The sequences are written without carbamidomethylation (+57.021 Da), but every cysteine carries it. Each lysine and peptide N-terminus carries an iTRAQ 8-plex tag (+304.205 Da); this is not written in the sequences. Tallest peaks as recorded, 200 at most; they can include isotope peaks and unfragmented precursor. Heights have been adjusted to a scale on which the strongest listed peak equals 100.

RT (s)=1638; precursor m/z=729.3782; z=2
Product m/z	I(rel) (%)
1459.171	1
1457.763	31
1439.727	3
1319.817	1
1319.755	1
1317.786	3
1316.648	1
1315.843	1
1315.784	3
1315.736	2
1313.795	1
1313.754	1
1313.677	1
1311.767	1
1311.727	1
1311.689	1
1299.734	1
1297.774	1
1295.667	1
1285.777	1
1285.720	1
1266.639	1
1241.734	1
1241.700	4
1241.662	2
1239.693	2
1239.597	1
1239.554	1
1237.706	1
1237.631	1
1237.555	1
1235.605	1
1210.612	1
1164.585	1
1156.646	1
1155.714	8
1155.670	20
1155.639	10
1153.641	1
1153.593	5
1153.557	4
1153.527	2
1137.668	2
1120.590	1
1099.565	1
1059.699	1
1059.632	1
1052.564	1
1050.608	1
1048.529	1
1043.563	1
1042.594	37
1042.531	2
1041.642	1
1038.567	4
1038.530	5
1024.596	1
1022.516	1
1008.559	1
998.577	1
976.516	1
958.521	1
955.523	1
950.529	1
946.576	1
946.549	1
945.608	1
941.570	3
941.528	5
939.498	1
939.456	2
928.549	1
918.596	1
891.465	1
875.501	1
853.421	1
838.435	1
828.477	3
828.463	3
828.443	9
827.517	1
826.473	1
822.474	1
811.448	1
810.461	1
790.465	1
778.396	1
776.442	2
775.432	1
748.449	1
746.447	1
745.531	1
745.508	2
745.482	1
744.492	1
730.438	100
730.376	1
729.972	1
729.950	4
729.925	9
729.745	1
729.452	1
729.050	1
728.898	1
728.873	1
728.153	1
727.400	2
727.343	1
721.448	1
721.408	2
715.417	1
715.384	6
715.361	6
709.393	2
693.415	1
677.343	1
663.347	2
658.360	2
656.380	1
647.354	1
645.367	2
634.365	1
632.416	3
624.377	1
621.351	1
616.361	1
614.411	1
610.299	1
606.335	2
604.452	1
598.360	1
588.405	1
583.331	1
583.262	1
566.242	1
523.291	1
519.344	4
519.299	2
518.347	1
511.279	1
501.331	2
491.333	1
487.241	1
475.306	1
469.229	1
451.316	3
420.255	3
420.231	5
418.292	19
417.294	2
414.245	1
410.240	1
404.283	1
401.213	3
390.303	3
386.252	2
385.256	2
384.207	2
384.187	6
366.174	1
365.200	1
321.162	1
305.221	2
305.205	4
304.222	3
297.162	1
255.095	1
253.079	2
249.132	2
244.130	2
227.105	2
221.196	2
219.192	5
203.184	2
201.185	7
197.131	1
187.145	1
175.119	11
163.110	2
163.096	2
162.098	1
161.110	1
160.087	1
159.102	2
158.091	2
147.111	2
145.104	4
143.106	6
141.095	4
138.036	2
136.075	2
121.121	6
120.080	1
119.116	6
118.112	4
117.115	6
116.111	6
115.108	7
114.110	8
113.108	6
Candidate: DVSGLVNMYR (confidence 0.90)
Molecular formula: C56[13C]7H104N17[15N]O19S
Backbone bonds with an ion: 8 of 9
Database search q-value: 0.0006
Measured neutral mass: 1456.742 Da
Stretches of unproven order: N7-M8
Fragment annotation: 113.11 -> reporter, 114.11 -> reporter, 115.11 -> reporter, 116.11 -> reporter, 117.12 -> reporter, 118.11 -> reporter, 119.12 -> reporter, 121.12 -> reporter, 136.08 -> Y immonium, 158.09 -> y1-NH3+, 175.12 -> y1+, 321.16 -> y2-NH3+, 420.23 -> b1+, 519.30 -> b2+, 566.24 -> y4-NH3+, 583.26 -> y4+, 606.34 -> b3+, 663.35 -> b4+, 776.44 -> b5+, 778.40 -> y6-NH3+, 875.50 -> b6+, 939.46 -> y8+, 1038.53 -> y9+, 1120.59 -> b8+, 1266.64 -> b9-NH3+, 1457.76 -> p+

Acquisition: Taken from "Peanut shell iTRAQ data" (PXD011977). The sample originates from Arachis hypogaea. Conditions of this sample: run type: fraction series; material: shell; extract: high-pH reversed-phase peptide fraction; itraq channels: mixed treatment conditions. Digestion protease: trypsin. The mass spectrometer used for acquisition was TripleTOF 5600.